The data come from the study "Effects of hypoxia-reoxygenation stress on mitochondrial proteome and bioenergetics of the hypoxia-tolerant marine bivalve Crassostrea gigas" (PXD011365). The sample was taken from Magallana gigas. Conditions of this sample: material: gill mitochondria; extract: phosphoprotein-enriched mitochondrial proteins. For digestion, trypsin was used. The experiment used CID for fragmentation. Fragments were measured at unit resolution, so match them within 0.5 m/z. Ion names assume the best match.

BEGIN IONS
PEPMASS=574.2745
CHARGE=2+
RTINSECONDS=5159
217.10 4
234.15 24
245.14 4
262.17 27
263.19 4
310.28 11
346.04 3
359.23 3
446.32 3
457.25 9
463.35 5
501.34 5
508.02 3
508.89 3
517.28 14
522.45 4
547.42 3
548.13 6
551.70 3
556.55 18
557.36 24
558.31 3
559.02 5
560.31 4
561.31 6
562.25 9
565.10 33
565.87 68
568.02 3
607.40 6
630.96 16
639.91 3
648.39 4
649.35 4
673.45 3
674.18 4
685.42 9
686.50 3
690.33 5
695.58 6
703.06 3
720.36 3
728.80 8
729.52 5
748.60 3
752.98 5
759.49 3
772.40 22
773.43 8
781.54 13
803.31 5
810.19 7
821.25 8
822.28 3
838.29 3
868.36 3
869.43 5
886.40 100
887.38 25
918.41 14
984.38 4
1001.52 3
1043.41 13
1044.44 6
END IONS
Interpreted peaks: 310.28 y2, 457.25 y3, 685.42 y5, 772.40 y6, 886.40 y7, 517.28 y8^2+, 262.17 b2, 463.35 b4, 1001.52 b8, 868.36 y7-18, 869.43 y7-17, 245.14 b2-17, 359.23 b3-17, 560.31 b5-18, 561.31 b5-17, 984.38 b8-17, 234.15 a2, 565.10 precursor-18^2+, 686.50 y5 M+1, 773.43 y6 M+1, 887.38 y7 M+1
Best match: NFNSDLFYK
Confidence: very strong, 99%
Modifications: none | Elemental formula: C54H74N12O16 | Matched intensity: 50% | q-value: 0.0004 | Observed mass: 1146.534 Da | Order not fixed by the main ion series: D5-L6